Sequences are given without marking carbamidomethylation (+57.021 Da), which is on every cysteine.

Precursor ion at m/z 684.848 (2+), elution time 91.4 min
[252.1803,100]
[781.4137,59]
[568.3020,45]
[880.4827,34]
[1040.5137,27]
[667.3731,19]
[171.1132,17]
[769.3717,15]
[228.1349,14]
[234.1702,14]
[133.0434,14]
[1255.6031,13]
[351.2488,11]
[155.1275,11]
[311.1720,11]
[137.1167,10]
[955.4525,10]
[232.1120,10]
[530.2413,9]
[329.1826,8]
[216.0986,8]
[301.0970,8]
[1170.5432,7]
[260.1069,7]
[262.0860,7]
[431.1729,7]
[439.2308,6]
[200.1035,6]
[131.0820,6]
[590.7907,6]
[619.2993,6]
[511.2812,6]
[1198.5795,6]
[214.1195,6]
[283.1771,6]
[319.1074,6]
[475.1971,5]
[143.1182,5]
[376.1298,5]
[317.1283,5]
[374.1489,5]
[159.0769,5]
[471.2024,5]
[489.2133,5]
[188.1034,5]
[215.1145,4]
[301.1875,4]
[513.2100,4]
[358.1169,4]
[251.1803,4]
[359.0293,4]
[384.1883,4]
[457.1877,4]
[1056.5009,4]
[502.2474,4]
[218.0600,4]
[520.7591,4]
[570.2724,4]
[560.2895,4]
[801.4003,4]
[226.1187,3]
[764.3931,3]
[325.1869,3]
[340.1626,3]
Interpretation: LGGTCVNVGCVPK[+8.0142] (almost certain)
Molecular formula: C50[13C]6H97N15[15N]2O18S2
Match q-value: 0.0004
Organism: Homo sapiens
Labelled peaks: 155.1275 (y1) | 252.1803 (y2) | 351.2488 (y3) | 511.2812 (y4) | 568.3020 (y5) | 667.3731 (y6) | 781.4137 (y7) | 880.4827 (y8) | 1040.5137 (y9) | 520.7591 (y9++) | 1198.5795 (y11) | 1255.6031 (y12) | 171.1132 (b2) | 228.1349 (b3) | 329.1826 (b4) | 489.2133 (b5) | 801.4003 (b8) | 137.1167 (y1-H2O) | 234.1702 (y2-H2O) | 764.3931 (y7-NH3) | 590.7907 (y11-H2O++) | 619.2993 (y12-H2O++) | 311.1720 (b4-H2O) | 471.2024 (b5-H2O) | 570.2724 (b6-H2O) | 143.1182 (a2) | 301.1875 (a4) | 131.0820 (internal-GT-CO) | 159.0769 (internal-GT) | 214.1195 (internal-VN) | 216.0986 (internal-GGT) | 218.0600 (internal-GC) | 232.1120 (internal-CV-CO) | 260.1069 (internal-CV) | 262.0860 (internal-TC) | 301.0970 (internal-GTC-H2O) | 317.1283 (internal-VGC) | 319.1074 (internal-GTC) | 374.1489 (internal-CVN) | 376.1298 (internal-GGTC) | 431.1729 (internal-NVGC) | 475.1971 (internal-TCVN) | 133.0434 (Imm-C(cam))

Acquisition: The sample comes from Homo sapiens. Sample details: strain: SNU-5; material: cells; health: stomach cancer; fraction: fraction 7. Peptides were produced with trypsin as the protease. Measured on Q Exactive (HCD).